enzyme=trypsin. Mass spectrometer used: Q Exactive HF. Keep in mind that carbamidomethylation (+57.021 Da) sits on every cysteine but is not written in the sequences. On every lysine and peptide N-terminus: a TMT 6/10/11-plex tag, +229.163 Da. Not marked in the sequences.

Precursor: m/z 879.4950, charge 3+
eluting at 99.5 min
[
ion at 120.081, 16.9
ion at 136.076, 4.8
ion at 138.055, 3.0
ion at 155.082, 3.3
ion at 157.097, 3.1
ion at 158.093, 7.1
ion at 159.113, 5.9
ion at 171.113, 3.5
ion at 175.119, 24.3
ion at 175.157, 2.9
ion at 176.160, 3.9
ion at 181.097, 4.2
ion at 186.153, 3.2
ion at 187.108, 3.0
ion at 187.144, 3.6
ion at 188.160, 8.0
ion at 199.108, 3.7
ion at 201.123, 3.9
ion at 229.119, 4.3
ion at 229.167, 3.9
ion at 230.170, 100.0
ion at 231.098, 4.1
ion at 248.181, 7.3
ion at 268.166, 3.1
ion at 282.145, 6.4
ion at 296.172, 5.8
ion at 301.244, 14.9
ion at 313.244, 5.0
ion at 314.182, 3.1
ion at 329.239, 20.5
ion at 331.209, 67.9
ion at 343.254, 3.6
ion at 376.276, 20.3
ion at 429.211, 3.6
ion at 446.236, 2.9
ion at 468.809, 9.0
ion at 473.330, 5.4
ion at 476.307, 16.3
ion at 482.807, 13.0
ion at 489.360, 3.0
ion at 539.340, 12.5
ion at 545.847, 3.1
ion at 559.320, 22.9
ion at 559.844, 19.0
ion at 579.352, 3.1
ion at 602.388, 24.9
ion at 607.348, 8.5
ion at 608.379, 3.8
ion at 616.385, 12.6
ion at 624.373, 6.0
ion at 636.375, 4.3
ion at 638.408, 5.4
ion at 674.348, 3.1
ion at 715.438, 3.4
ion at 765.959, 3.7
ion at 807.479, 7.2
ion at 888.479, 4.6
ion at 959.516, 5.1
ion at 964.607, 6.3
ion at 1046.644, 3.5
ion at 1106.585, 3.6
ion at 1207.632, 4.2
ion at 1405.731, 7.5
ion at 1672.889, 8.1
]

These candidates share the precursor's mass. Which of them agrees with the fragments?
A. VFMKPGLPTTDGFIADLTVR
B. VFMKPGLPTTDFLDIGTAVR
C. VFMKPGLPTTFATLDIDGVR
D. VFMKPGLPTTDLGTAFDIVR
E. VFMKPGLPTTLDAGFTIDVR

Best fit: C

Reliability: high, 90%
Labelled peaks: y(1) +R 175.119; y(3) +GV 331.209; y(4) +D 446.236; y(5) +I 559.320; y(6) +D 674.348; y(8) +TL 888.479; y(9) +A 959.516; y(10) +F 1106.585; y(11) +T 1207.632; y(13) +PT 1405.731; y(16) +PGL 1672.889; b(1) +V 329.239; b(2) +F 476.307; b(3) +M 607.348; b(4) +K 964.607; b(4)^2 482.807; b(6)^2 +PG 559.844; b(7)^2 +L 616.385; b(9)^2 +PT 715.438; b(10)^2 +T 765.959; y(1)-NH3 158.093; y(3)-NH3 314.182; y(4)-NH3 429.211; a(1) 301.244; a(3) 579.352; internal PG 155.082; internal GV 157.097; internal GL 171.113; internal PT-H2O 181.097; internal PT 199.108; internal LD-CO 201.123; internal LD 229.119; internal PGL 268.166; internal FMK 636.375; F immonium 120.081; intact tag 230.170